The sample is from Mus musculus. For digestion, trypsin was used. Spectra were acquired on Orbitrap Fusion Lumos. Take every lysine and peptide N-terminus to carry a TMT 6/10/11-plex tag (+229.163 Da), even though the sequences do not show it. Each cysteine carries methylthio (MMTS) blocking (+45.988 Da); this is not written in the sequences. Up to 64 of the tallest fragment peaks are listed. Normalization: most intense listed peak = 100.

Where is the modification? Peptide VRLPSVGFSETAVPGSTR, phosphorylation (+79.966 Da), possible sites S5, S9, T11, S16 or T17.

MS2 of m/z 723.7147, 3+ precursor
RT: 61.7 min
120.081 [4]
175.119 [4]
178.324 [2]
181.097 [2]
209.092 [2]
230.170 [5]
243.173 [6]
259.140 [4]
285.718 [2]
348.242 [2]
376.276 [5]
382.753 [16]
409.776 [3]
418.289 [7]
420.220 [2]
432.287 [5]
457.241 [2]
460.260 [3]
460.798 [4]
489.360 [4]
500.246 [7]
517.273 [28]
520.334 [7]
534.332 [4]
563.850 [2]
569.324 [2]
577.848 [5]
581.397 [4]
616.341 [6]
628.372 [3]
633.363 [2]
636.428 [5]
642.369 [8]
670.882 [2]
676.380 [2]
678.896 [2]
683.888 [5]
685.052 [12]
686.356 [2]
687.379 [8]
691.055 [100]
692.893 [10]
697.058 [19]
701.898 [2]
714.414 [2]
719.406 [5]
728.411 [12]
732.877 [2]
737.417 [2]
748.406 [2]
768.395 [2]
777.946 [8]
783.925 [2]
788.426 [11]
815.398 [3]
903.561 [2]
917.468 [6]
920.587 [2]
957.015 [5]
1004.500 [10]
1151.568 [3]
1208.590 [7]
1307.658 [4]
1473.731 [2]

Looking at y10 at 1004.500, y12 at 1208.590 and y13 at 1307.658, the match is with S5, not with S9. Modification at S5 explains y8 at 788.426, y10 at 1004.500 and y12 at 1208.590; modification at T11 does not. A fit to y5 at 517.273, y8 at 788.426 and y10 at 1004.500 is obtained with S5 and not with S16. The peptide is VRLPS[+79.9663]VGFSETAVPGSTR; the site is S5.

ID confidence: 0.99
What each peak is:
- Imm-F, 120.081
- y1, 175.119
- intact tag, 230.170
- b2++, 243.173
- y5++, 259.140
- b4++, 348.242
- b5-H3PO4++, 382.753
- y4, 420.220
- b6-H3PO4++, 432.287
- b7-H3PO4++, 460.798
- y5-NH3, 500.246
- y5, 517.273
- b8-H3PO4++, 534.332
- b9-H3PO4++, 577.848
- b3-NH3, 581.397
- y6, 616.341
- b10-H3PO4++, 642.369
- y7, 687.379
- precursor-H3PO4+++, 691.055
- b11-H3PO4++, 692.893
- b12-H3PO4++, 728.411
- b11-H2O++, 732.877
- b12-H2O++, 768.395
- b13-H3PO4++, 777.946
- y8, 788.426
- y9, 917.468
- b7-H3PO4, 920.587
- y10, 1004.500
- y11, 1151.568
- y12, 1208.590
- y13, 1307.658
- y15-H3PO4, 1473.731